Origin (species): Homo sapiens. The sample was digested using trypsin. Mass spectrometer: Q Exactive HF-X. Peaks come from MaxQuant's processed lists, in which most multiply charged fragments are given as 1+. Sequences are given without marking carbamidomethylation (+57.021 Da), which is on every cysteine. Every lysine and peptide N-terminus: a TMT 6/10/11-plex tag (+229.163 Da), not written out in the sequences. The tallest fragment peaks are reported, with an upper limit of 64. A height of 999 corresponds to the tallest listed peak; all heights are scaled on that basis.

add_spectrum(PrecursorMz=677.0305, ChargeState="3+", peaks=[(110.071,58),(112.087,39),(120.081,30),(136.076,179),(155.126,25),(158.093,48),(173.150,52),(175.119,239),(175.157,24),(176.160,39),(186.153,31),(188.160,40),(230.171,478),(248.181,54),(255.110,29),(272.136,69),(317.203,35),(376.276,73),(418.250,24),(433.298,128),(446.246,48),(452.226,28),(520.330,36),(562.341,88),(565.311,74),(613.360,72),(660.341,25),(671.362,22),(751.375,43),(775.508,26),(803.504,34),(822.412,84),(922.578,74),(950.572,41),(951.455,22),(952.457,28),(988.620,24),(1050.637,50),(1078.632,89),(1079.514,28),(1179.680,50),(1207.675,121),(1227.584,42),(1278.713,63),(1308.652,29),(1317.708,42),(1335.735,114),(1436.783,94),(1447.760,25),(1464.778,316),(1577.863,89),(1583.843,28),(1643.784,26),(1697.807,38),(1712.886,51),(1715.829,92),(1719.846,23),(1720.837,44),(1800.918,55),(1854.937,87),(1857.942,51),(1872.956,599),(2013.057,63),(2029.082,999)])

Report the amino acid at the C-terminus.
Arginine (R)

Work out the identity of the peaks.
imm R-NH3	112.087
imm F	120.081
imm Y	136.076
y1-NH3	158.093
y1	175.119
tag ion	230.171
y2-NH3	272.136
b1	317.203
a2	418.250
b2	446.246
y3	452.226
y4	565.311
parent-NH3 3+	671.362
y6	751.375
a3	775.508
b3	803.504
y7	822.412
a4	922.578
b4	950.572
y8	951.455
a5	1050.637
b5	1078.632
y9	1079.514
a6	1179.680
b6	1207.675
b7	1278.713
b8	1335.735
a9	1436.783
b9-NH3	1447.760
b9	1464.778
b10	1577.863
y11	1583.843
y12	1712.886
parent	2029.082

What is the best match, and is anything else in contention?
SEKFQEAGELYNR
Certainty: high